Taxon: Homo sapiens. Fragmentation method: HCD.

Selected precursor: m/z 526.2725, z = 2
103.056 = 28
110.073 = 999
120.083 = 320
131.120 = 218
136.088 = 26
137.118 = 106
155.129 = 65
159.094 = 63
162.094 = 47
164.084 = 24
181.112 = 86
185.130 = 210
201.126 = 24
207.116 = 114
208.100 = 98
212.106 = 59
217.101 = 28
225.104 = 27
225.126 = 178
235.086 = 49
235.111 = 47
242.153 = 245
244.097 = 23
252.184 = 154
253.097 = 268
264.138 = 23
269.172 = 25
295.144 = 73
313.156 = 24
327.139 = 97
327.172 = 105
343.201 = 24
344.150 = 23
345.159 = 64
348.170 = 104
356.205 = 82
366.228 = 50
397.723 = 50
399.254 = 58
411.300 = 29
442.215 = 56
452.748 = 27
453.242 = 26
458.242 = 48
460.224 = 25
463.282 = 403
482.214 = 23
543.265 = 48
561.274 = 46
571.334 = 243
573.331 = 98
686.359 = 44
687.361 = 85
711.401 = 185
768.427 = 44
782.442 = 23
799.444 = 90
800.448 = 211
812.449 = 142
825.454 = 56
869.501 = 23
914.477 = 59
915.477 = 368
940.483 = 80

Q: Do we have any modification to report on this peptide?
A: No reportable modification.

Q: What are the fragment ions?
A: imm. H at 110.073, b3-H2O at 348.170, y5 at 571.334, y6 at 686.359, y7 at 799.444, y8 at 914.477

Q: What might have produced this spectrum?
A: HDLDILQPT, probability 90%

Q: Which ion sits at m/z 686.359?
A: m/z 686.359 is assigned as y6, that is, the last 6 residues (DILQPT), charge 1+.

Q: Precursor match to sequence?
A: m/z calculated: 526.2746. Resulting error: -3.9 ppm.

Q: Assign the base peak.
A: You are looking at imm. H at m/z 110.073, which corresponds to the immonium ion of histidine.

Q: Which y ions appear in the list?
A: y5, y6, y7 and y8.